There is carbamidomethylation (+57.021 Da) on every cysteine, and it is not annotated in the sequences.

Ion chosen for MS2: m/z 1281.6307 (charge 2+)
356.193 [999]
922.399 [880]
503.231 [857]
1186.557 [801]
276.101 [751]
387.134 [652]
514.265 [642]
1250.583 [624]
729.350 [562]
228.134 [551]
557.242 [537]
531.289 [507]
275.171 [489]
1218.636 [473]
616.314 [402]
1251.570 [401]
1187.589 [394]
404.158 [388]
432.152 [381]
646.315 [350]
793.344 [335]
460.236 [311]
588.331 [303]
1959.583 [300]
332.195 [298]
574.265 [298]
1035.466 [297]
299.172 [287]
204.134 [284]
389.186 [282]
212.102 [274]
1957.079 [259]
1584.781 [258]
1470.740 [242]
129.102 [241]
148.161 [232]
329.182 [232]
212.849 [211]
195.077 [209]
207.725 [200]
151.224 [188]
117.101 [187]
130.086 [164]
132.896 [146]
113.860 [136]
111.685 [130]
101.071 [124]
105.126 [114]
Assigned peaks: [(204.134, "y2 +GK"), (275.171, "y3 +A"), (531.289, "y5 +QQ"), (646.315, "y6 +D"), (793.344, "y7 +M[+15.9949]"), (922.399, "y8 +E"), (1035.466, "y9 +L"), (1250.583, "y11 +SQ"), (228.134, "b2 +VQ"), (356.193, "b3 +Q"), (503.231, "b4 +M[+15.9949]"), (616.314, "b5 +I"), (129.102, "y1-18"), (130.086, "y1-17"), (514.265, "y5-17"), (729.350, "y7-64"), (1584.781, "y15-64"), (276.101, "int QM[+15.9949]"), (299.172, "int IGQ"), (329.182, "int ISQ"), (389.186, "int QM[+15.9949]I"), (404.158, "int QQM[+15.9949]"), (101.071, "imm Q")]
Hits:
1. VQQM[+15.9949]IGQIDGLISQLEM[+15.9949]DQQAGK: 99%
Modifications: oxidation on M4 and oxidation on M17 | Monoisotopic mass: 2561.2465 Da | Precursor error: +0.1 ppm | Cleavages seen: 12 of 22 | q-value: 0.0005 | Stretches of unproven order: V1-Q2, G6-I12, S13-Q14, G22-K23

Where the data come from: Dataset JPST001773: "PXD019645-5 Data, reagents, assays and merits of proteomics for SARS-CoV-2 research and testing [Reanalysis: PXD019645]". Enzymatic digestion was performed using trypsin. Spectra were acquired on Orbitrap Fusion Lumos.